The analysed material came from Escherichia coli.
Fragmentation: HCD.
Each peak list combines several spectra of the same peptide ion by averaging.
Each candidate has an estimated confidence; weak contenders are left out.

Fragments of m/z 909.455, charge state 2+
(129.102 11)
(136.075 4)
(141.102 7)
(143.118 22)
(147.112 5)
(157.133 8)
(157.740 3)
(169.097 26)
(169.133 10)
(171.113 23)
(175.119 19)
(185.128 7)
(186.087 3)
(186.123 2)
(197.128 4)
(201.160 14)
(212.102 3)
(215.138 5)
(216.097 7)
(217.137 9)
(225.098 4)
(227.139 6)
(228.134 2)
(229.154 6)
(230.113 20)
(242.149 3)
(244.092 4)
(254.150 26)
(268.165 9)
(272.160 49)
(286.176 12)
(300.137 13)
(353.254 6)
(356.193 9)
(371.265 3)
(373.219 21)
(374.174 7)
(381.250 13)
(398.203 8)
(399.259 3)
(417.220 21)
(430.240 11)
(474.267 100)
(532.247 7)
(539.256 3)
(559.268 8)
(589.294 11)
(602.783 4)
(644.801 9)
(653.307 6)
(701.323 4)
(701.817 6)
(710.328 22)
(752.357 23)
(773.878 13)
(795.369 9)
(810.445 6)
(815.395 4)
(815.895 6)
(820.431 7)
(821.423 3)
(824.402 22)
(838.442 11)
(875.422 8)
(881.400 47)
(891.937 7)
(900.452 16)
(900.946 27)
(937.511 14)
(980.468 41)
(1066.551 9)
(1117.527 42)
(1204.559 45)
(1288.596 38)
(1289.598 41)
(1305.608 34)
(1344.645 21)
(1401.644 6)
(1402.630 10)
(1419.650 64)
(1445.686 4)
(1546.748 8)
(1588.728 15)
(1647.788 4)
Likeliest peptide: GITI[Methyl]NTSHVEYDTPTR [confident]
Share of listed intensity explained: 72%
Cleavages seen: 13 of 15
Residues whose order the peaks leave open: G1-I2, P14-T15
What each peak is:
- 474.267: y(4)+
- 1419.650: y(12)+
- 272.160: b(3)+
- 881.400: y(7)+
- 1204.559: y(10)+
- 1117.527: y(9)+
- 980.468: y(8)+
- 1305.608: y(11)+
- 900.946: prec-NH3++
- 254.150: b(3)-H2O+
- 752.357: y(6)+
- 171.113: b(2)+
- 710.328: y(12)++
- 824.402: y(14)++
- 143.118: a(2)+
- 373.219: y(3)+
- 1344.645: b(12)+
- 175.119: y(1)+
- 900.452: prec-H2O++
- 937.511: b(9)+
- 201.160: internal TI[Methyl]-CO
- 381.250: b(4)-H2O+
- 773.878: y(13)++
- 838.442: b(8)+
- 589.294: y(5)+
- 1402.630: y(12)-NH3+
- 356.193: y(3)-NH3+
- 1066.551: b(10)+
- 559.268: y(9)++
- 1546.748: y(13)+
- 820.431: b(8)-H2O+
- 216.097: internal NT
- 810.445: a(8)+
- 701.817: y(12)-NH3++
- 653.307: y(11)++
- 815.895: y(14)-NH3++
- 1401.644: y(12)-H2O+
- 229.154: internal TI[Methyl]
- 215.138: internal IT
- 136.075: immonium Y
- 815.395: y(14)-H2O++
- 602.783: y(10)++
- 1445.686: b(13)+
- 1647.788: y(14)+
- 701.323: y(12)-H2O++
- 197.128: internal IT-H2O
- 225.098: internal SH
- 371.265: a(4)+
- 242.149: internal I[Methyl]N
- 399.259: b(4)+
- 821.423: b(8)-H2O+ isotope